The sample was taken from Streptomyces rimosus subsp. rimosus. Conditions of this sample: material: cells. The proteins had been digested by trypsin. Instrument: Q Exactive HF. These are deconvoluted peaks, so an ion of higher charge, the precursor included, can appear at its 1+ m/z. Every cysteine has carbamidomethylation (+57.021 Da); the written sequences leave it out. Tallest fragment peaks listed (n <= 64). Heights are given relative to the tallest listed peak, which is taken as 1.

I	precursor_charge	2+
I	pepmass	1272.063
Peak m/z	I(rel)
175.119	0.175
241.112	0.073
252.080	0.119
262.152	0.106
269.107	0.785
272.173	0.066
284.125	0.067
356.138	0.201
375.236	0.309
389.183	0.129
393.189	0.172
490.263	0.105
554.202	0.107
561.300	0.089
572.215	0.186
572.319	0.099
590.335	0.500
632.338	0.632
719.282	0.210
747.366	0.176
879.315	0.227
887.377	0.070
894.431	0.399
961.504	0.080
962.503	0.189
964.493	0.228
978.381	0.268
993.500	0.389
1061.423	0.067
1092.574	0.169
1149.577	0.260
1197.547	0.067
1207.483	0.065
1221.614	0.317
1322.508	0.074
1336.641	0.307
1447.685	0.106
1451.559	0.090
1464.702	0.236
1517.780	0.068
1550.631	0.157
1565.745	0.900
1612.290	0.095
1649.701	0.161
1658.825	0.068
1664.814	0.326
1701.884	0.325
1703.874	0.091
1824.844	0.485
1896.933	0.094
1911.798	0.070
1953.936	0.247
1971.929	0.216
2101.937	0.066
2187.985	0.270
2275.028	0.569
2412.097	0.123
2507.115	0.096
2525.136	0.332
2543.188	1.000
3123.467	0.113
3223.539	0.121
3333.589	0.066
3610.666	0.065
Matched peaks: y(1) at 175.119, y(2) at 262.152, y(3) at 375.236, y(4) at 490.263, y(5) at 561.300, y(6) at 632.338, y(7) at 747.366, y(8) at 894.431, y(9) at 993.500, y(10) at 1092.574, y(11) at 1221.614, y(12) at 1336.641, y(13) at 1464.702, y(14) at 1565.745, y(15) at 1664.814, y(16) at 1824.844, y(17) at 1971.929, y(19) at 2187.985, y(20) at 2275.028, y(21) at 2412.097, b(2) at 269.107, b(3) at 356.138, b(5) at 572.215, b(6) at 719.282, b(7) at 879.315, b(8) at 978.381, b(10) at 1207.483, b(11) at 1322.508, b(12) at 1451.559, b(13) at 1550.631, b(14) at 1649.701, b(16) at 1911.798, y(13)-NH3 at 1447.685, y(21)-H2O++ at 1197.547, b(5)-H2O at 554.202, b(9)-H2O at 1061.423, a(2) at 241.112
Possible sequences:
1) MHSSEFCVTQDEVVFDAADISR (confidence 0.99)
Chemical formula: C107H163N29O39S2
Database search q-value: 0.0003
Source protein: Inosamine-phosphate amidinotransferase 1 (strB1, A0ABY3ZDF8)
Species: Streptomyces rimosus
Measured neutral mass: 2542.111 Da
Stretches of unproven order: S4-E5